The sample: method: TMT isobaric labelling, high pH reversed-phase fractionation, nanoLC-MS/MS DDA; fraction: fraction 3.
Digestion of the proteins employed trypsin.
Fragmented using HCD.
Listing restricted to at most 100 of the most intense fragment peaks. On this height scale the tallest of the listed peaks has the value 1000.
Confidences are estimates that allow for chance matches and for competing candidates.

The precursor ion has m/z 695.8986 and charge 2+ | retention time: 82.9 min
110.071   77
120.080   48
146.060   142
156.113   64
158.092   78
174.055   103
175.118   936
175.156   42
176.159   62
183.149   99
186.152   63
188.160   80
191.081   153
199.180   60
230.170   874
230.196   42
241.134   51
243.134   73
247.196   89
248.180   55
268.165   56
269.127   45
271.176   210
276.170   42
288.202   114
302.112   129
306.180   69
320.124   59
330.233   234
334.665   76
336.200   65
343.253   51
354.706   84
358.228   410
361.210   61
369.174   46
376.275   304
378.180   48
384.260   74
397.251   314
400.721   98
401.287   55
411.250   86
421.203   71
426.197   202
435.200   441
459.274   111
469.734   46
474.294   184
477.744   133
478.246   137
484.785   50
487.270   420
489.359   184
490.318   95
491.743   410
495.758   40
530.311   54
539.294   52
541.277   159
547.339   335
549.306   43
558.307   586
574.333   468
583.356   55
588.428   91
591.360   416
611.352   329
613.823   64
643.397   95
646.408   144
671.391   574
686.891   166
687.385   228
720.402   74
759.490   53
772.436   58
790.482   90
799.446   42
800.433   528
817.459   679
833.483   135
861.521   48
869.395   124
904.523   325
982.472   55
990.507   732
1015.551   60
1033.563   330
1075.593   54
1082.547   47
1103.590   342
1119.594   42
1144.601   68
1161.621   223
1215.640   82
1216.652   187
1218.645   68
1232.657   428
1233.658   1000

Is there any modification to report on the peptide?
Yes. Present: a TMT 6/10/11-plex tag on the N-terminus and oxidation to kynurenine on W6.

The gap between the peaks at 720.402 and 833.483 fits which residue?
A residue mass of 113.084, that of leucine or isoleucine (L/I), matches the observed gap of 113.081.

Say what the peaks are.
175.118	y1
288.202	y2
401.287	y3
591.360	y4
720.402	y5
833.483	y6
904.523	y7
1033.563	y8
358.228	b1
487.270	b2
558.307	b3
671.391	b4
800.433	b5
990.507	b6
1103.590	b7
158.092	y1-NH3
271.176	y2-NH3
384.260	y3-NH3
574.333	y4-NH3
1015.551	y8-H2O
541.277	b3-NH3
330.233	a1
459.274	a2
530.311	a3
643.397	a4
772.436	a5
1075.593	a7
686.891	p-H2O^2
687.385	p-NH3^2
243.134	internal LE
302.112	internal EW[Trp->Kynurenin]-H2O
320.124	internal EW[Trp->Kynurenin]
230.170	cleaved tag

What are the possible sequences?
[TMT6plex]-QEALEW[Trp->Kynurenin]LIR
Confidence in the match: 0.90

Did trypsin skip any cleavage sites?
No, none.

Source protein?
Xaa-Pro aminopeptidase 1 (XPNPEP1, Q9NQW7, Homo sapiens), residues 606 to 614; the same sequence is also encoded elsewhere (other genes: 1).